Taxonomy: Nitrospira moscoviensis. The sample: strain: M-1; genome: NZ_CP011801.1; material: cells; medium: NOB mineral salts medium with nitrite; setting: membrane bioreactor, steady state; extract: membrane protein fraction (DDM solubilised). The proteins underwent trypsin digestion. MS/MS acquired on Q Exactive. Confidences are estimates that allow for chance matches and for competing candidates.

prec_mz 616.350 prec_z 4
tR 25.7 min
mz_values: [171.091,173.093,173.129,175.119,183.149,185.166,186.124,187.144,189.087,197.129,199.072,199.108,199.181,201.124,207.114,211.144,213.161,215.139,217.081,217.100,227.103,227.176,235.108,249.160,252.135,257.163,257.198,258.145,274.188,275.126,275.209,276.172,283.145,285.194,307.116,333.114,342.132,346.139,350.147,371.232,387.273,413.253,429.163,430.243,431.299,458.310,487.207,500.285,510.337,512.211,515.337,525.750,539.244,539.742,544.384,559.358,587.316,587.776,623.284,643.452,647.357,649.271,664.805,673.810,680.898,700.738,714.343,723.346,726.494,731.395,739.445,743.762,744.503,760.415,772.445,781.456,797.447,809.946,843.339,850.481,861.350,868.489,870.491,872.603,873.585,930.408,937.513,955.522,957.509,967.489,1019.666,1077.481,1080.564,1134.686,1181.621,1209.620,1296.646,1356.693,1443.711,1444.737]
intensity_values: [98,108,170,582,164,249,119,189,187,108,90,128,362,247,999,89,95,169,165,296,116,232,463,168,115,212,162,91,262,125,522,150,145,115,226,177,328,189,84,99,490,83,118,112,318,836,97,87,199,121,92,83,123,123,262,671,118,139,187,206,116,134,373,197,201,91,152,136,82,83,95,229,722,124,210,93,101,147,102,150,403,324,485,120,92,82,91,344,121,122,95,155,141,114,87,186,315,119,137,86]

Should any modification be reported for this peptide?
No modification to report.

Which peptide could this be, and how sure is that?
FSELTRPIASPEDFKTVIGVKK - 99%

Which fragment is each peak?
- 207.114: a2
- 744.503: y7
- 275.209: y2
- 235.108: b2
- 342.132: int(PED)
- 431.299: y4
- 217.100: b2-H2O
- 544.384: y5
- 772.445: y21³⁺
- 643.452: y6
- 680.898: y12²⁺
- 510.337: y9²⁺
- 346.139: b3-H2O
- 257.198: y2-H2O
- 1443.711: b13
- 872.603: y8
- 429.163: int(SPED)
- 285.194: int(GVK)
- 1134.686: y10
- 371.232: int(TVIG)
- 1019.666: y9
- 500.285: int(ELTR)
- 1181.621: b11-H2O
- 726.494: y7-H2O

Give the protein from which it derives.
Putative NHL repeat protein (NITMOv2_1342, A0A0K2G9Z7), residues 82 to 103.

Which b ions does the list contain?
b2 and b13.

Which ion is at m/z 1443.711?
The peak at m/z 1443.711 is assigned to b13, which represents the first 13 residues (FSELTRPIASPED), charge 1+.